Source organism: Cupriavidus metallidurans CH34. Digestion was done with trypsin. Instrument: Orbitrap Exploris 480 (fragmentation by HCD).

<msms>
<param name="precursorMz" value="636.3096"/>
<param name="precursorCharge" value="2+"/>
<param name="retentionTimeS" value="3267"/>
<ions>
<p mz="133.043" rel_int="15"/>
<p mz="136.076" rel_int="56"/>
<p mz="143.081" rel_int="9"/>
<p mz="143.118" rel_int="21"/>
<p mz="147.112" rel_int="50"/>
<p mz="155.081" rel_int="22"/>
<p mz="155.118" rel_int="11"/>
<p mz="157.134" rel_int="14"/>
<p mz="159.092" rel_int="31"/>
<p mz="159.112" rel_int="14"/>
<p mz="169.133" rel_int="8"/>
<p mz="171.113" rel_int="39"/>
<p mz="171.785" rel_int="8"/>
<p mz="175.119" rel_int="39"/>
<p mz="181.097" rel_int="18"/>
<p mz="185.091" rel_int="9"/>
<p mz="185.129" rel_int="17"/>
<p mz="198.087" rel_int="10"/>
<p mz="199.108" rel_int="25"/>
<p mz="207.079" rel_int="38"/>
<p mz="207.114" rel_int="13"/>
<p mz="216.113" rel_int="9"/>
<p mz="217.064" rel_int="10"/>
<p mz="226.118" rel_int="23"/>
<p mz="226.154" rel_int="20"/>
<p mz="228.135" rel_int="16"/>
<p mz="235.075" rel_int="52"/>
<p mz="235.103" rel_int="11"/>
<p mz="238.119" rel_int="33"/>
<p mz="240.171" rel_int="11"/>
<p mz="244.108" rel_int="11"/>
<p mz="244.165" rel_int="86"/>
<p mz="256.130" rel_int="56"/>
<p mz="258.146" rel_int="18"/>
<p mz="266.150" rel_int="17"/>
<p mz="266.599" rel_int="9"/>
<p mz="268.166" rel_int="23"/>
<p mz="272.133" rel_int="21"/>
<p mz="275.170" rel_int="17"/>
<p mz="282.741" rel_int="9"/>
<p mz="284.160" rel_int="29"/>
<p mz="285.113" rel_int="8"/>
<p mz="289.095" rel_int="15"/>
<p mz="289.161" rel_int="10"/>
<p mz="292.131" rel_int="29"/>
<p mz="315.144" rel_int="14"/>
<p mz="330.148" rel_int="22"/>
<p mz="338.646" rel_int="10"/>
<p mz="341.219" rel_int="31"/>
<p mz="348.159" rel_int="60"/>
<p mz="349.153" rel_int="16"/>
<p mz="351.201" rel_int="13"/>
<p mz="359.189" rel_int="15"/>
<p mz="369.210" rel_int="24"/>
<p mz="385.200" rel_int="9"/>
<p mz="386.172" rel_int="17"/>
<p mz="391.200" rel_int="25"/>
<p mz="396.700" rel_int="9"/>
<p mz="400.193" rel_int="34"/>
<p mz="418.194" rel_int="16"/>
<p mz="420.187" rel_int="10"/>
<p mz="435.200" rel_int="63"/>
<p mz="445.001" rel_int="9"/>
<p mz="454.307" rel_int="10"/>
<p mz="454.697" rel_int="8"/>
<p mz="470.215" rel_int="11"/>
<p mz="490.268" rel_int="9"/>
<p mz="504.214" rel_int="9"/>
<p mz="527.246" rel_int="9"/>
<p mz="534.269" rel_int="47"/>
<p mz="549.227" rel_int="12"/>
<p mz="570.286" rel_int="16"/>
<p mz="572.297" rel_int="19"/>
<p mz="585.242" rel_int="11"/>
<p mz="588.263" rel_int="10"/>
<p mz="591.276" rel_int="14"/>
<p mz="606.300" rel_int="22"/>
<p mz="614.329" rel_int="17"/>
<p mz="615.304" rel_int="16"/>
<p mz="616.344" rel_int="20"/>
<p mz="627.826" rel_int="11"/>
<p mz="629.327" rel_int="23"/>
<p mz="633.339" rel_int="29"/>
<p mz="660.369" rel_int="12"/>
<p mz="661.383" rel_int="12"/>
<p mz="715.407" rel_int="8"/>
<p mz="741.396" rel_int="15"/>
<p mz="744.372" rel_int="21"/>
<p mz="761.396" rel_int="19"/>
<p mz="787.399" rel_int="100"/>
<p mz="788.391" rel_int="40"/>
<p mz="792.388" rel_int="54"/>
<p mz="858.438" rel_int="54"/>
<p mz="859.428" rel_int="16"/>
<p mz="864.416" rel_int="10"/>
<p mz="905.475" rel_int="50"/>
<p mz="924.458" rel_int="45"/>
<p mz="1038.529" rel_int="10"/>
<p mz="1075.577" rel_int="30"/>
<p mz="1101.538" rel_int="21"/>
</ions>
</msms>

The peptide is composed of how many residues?
It has 10 residues.

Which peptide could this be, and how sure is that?
M[Oxidation]SIYQVVC[Carbamidomethyl]QK, very high

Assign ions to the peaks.
133.04 [imm(C(cam))], 136.08 [imm(Y)], 147.11 [y(1)], 207.08 [a(2)], 217.06 [b(2)-H2O], 235.08 [b(2)], 258.15 [y(2)-NH3], 275.17 [y(2)], 284.16 [b(3)-CH4SO], 330.15 [b(3)-H2O], 348.16 [b(3)], 391.20 [int YQV], 435.20 [y(3)], 490.27 [int YQVV], 534.27 [y(4)], 633.34 [y(5)], 744.37 [y(6)-NH3], 761.40 [y(6)], 924.46 [y(7)]

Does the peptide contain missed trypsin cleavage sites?
Zero.